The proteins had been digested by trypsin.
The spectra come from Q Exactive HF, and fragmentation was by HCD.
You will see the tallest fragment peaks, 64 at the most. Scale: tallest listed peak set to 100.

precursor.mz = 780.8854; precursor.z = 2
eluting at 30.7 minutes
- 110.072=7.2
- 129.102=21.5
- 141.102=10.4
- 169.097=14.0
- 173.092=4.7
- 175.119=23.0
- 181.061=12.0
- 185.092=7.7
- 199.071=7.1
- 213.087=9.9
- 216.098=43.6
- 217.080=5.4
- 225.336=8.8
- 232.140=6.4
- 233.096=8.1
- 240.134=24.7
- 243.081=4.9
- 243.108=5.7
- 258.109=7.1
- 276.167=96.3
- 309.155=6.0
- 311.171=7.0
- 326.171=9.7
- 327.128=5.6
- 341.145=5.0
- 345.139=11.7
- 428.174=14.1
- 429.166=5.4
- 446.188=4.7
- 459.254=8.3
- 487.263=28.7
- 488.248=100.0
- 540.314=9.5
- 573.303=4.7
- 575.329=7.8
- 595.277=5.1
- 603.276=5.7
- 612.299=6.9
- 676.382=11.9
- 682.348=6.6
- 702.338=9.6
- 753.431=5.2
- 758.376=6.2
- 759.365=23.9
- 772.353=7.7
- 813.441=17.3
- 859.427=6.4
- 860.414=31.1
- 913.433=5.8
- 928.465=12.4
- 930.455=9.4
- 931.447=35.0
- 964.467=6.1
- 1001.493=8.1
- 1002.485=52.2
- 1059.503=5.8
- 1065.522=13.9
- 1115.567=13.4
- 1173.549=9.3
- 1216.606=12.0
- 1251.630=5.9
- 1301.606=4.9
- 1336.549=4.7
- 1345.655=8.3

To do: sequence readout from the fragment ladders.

The precursor, m/z 780.8854 with charge state 2+, has neutral mass 1559.756 Da.

y series (read from the C-terminus; start 19.018, water plus a proton):
y1 175.119: +156.101 = R
y2 276.167: +101.048 = T
y4 488.248: +212.081 = perhaps D + P (order unknown)
y5 603.276: +115.028 = D
y6 702.338: +99.062 = V
y7 759.365: +57.027 = G
y8 860.414: +101.049 = T
y9 931.447: +71.033 = A
y10 1002.485: +71.038 = A
y11 1115.567: +113.082 = L/I
y12 1216.606: +101.039 = T
y13 1345.655: +129.049 = E
What is left from the last y ion to MH+: 215.11 = perhaps K + S, or N + T, or Q + S (order unknown)

b series from the N-terminal end, starting value H+ (1.007):
b2 216.098: +215.091 = perhaps N + T, or Q + S (order unknown)
b3 345.139: +129.041 = E
b4 446.188: +101.049 = T
b ion 859.427: +413.239 = an open gap

These singly charged ions give only part of the sequence: [215.091 Da]ETLAATGVD[212.081 Da]TR. L stands for leucine or isoleucine, which have the same mass.

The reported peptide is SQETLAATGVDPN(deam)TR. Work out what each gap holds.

215.091: SQ, 215.091 by calculation
212.081: PN(deam), 212.080 by calculation
Peptide mass: 1559.743 Da (calculated).

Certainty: 90%
Fragment annotation: 173.092 internal-AT, 175.119 y1, 185.092 internal-DP-CO, 199.071 b2-NH3, 213.087 internal-DP, 216.098 b2, 217.080 internal-N(deam)T, 258.109 internal-QE, 276.167 y2, 327.128 b3-H2O, 345.139 b3, 428.174 b4-H2O, 429.166 b4-NH3, 446.188 b4, 488.248 y4, 603.276 y5, 612.299 b6-H2O, 702.338 y6, 759.365 y7, 772.353 precursor-NH3++, 859.427 b9, 860.414 y8, 913.433 y9-H2O, 931.447 y9, 1002.485 y10, 1115.567 y11, 1216.606 y12, 1345.655 y13